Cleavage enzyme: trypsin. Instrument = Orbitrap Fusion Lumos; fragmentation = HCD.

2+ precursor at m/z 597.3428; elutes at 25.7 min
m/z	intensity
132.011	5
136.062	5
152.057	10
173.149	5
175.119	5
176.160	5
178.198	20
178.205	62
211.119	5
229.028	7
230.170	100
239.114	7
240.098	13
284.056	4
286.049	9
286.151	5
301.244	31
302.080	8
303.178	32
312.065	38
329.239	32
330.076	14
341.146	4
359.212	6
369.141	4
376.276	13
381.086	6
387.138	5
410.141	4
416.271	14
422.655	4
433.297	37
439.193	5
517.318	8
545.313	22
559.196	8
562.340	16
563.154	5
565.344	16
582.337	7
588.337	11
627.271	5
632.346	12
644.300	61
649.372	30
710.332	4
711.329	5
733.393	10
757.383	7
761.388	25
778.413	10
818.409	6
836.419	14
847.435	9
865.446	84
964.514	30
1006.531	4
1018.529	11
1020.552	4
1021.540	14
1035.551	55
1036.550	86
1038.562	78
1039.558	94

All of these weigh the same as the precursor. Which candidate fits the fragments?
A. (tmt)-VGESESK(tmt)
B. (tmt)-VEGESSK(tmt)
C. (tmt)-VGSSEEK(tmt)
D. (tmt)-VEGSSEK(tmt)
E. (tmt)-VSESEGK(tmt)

Answer: E, (tmt)-VSESEGK(tmt). How many b and y ions does each candidate match? 4 for A, 4 for B, 4 for C, 4 for D and 12 for E.

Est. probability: 0.99
Annotated peaks: 230.170 [tag ion], 865.446 [y_6], 433.297 [y_2], 329.239 [b_1], 301.244 [a_1], 649.372 [y_4], 761.388 [b_5], 545.313 [b_3], 562.340 [y_3], 416.271 [b_2], 376.276 [y_1], 632.346 [b_4], 588.337 [precursor-H2O 2+], 778.413 [y_5], 733.393 [a_5], 847.435 [y_6-H2O], 517.318 [a_3], 818.409 [b_6]